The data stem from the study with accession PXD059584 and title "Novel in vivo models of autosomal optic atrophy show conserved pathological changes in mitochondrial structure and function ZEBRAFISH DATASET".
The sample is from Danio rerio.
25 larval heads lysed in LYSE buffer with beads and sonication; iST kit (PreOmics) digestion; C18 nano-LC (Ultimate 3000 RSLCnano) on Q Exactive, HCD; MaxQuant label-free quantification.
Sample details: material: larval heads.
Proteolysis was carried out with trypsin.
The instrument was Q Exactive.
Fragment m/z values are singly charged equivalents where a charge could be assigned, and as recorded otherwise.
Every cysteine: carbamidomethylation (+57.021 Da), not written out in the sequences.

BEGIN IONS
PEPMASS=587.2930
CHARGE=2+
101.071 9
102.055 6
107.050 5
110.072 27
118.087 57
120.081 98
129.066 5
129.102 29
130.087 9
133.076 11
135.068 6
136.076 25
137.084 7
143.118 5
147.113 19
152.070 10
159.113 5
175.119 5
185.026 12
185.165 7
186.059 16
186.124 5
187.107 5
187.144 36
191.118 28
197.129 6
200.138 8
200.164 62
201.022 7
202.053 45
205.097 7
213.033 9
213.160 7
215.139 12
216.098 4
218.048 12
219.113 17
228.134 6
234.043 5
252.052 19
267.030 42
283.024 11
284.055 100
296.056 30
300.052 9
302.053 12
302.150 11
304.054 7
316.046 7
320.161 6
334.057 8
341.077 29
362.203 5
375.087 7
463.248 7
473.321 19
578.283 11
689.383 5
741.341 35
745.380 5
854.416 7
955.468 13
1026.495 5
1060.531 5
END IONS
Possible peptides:
1. FATLYDTTNK (very strong)
Modifications: none
Calculated monoisotopic mass: 1172.5714 Da
Mass error: +0.1 ppm
Matched intensity: 30%
Cleavages seen: 8 of 9
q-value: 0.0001
Residues the ladder does not order: T8-N9
Interpreted peaks: Imm-F 120.081, y_1-H2O 129.102, y_1-NH3 130.087, Imm-Y 136.076, y_1 147.113, a_2 191.118, b_2 219.113, b_3-H2O 302.150, b_3 320.161, y_3 362.203, y_4 463.248, y_5 578.283, y_6 741.341, y_7 854.416, y_8 955.468, y_9 1026.495